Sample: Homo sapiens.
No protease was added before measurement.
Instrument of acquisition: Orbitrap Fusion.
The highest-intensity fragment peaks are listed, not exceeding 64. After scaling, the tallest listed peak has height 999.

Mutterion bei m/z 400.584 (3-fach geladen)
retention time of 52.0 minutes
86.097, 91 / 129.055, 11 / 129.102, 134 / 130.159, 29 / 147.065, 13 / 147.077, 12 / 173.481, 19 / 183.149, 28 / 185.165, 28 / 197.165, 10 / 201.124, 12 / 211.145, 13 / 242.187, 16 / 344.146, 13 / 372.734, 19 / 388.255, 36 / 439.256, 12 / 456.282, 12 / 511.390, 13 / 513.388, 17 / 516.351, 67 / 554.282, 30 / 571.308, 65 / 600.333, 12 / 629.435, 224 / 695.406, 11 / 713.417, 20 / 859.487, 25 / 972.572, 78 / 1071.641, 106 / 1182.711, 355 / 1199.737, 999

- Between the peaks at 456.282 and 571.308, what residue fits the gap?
  The spacing comes out at 115.026. That corresponds to aspartate (D), residue mass 115.027.

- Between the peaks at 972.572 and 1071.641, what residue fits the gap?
  The gap is 99.069, which matches valine (V), residue mass 99.068.

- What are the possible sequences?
  KVIDDLKKLGA [confident]

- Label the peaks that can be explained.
  147.077 y2, 388.255 y4, 516.351 y5, 629.435 y6, 372.734 y7++, 859.487 y8, 972.572 y9, 1071.641 y10, 456.282 b4, 571.308 b5, 211.145 b2-NH3, 439.256 b4-NH3, 554.282 b5-NH3, 1199.737 prec, 344.146 internal IDD, 86.097 Imm-L/I

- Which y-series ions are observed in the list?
  y2, y4, y5, y6, y7, y8, y9 and y10.

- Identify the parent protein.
  Bridge-like lipid transfer protein family member 1 (BLTP1, Q2LD37), residues 3551 to 3561.

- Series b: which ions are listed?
  b4 and b5.

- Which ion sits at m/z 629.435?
  m/z 629.435 represents y6, namely the last 6 residues (LKKLGA), charge 1+.